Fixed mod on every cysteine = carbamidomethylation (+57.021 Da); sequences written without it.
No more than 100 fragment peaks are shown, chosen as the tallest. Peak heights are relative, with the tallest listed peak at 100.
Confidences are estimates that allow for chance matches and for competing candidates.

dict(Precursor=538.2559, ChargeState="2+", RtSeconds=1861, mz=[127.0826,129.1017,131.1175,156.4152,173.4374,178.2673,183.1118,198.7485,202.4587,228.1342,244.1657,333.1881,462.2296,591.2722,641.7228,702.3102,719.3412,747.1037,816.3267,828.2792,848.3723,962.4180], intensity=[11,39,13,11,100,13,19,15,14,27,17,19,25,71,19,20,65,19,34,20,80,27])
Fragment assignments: 848.3723 = y7, 591.2722 = y5, 228.1342 = b2, 962.4180 = y8, 462.2296 = y4, 702.3102 = y6-NH3, 333.1881 = y3
Best hit: LNEQEETGR (firm, 99%)
Modified residues: none
Theoretical neutral mass: 1074.4942 Da
Cleavages seen: 5 of 8
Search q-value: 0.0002
Taxon: Mus musculus
Observed mass: 1074.497 Da

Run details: The sample was prepared from Mus musculus. Conditions of this sample: material: testis lysate; treatment: SLX/SLXL1 antibody immunoprecipitation. Protein digestion was performed with trypsin. Fragmentation method: HCD.